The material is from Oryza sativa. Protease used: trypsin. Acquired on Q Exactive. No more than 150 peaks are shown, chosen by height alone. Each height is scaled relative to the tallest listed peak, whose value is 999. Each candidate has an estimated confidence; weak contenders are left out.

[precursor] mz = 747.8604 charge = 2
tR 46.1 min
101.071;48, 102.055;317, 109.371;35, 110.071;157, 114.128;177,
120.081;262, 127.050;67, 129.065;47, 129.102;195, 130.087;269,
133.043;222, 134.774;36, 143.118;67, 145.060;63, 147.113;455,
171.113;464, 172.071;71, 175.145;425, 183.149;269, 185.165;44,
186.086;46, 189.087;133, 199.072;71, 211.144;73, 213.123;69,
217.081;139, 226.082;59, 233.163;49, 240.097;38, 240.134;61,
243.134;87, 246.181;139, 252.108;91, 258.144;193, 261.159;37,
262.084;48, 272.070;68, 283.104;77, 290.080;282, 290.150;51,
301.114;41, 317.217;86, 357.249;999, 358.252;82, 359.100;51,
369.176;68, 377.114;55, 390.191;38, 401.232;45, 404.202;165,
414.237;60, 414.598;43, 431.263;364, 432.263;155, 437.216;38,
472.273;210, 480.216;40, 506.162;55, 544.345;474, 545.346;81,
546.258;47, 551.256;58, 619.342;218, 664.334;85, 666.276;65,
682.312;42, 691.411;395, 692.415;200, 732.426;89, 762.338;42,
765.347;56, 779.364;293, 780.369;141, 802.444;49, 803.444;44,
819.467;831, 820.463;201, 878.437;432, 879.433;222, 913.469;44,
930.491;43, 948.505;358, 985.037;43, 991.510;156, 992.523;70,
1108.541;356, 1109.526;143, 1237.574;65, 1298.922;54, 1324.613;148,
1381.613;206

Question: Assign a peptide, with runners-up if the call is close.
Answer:
- IGSEC[+57.0215]ESLFDPIK (99%)

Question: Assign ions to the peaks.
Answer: 102.06 imm(E), 120.08 imm(F), 127.05 internal GS-H2O, 129.10 y1-H2O, 130.09 y1-NH3, 133.04 imm(C(cam)), 143.12 a2, 145.06 internal GS, 147.11 y1, 171.11 b2, 183.15 internal PI-CO, 189.09 internal SE-CO, 199.07 internal SE-H2O, 211.14 internal PI, 217.08 internal SE, 233.16 internal LF-CO, 240.13 b3-H2O, 258.14 b3, 261.16 internal LF, 262.08 internal EC[+57.0215]-CO, 272.07 internal EC[+57.0215]-H2O, 290.08 internal EC[+57.0215], 357.25 y3, 358.25 y3 isotope, 359.10 internal SEC[+57.0215]-H2O, 369.18 b4-H2O, 377.11 internal SEC[+57.0215], 401.23 y7-H2O++, 472.27 y4, 546.26 y9-NH3++, 619.34 y5, 682.31 y12-H2O++, 732.43 y6, 802.44 y7-NH3, 803.44 y7-NH3 isotope, 819.47 y7, 930.49 y8-H2O, 948.51 y8, 1108.54 y9, 1237.57 y10, 1324.61 y11, 1381.61 y12

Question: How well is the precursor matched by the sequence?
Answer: Calc. m/z 747.8609, error -0.6 ppm.